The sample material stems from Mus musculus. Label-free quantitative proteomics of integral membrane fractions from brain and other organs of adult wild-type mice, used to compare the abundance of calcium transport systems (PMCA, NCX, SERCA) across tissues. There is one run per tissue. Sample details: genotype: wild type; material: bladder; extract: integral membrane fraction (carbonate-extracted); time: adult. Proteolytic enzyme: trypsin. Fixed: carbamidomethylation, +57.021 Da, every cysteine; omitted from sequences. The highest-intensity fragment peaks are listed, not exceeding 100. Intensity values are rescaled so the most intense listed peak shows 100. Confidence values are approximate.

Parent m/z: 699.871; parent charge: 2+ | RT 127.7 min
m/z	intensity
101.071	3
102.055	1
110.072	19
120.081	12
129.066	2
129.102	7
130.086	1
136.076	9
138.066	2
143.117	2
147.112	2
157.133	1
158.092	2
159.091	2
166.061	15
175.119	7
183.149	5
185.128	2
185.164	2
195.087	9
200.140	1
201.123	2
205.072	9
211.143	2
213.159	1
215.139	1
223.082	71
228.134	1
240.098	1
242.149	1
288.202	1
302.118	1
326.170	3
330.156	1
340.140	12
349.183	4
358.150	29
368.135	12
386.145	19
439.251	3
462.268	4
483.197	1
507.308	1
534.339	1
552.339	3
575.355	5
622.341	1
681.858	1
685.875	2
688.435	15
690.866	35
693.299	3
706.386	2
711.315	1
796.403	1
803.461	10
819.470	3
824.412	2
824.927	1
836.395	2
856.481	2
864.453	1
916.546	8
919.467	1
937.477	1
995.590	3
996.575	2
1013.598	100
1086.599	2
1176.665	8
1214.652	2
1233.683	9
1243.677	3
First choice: [+27.9949]-HGYPIDLLLSSR
Confidence in the match: good
PTMs: formylation on the N-terminus
Molecular formula: C63H99N17O19
Explained intensity: 83%
Backbone bonds with an ion: 10 of 11
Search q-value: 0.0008
Species: Mus musculus
Precursor neutral mass: 1397.727 Da
Residues the ladder does not order: none
Interpreted peaks: 175.12 (y1), 349.18 (y3), 462.27 (y4), 575.36 (y5), 688.44 (y6), 803.46 (y7), 916.55 (y8), 1013.60 (y9), 507.31 (y9 2+), 1176.67 (y10), 1233.68 (y11), 166.06 (b1), 223.08 (b2), 386.15 (b3), 483.20 (b4), 711.32 (b6), 937.48 (b8), 158.09 (y1-NH3), 995.59 (y9-H2O), 996.58 (y9-NH3), 205.07 (b2-H2O), 368.14 (b3-H2O), 693.30 (b6-H2O), 919.47 (b8-H2O), 138.07 (a1), 195.09 (a2), 358.15 (a3), 690.87 (prec-H2O 2+), 183.15 (internal-PI-CO), 201.12 (internal-LS), 211.14 (internal-PI), 326.17 (internal-PID), 552.34 (internal-PIDLL), 110.07 (H immonium), 136.08 (Y immonium)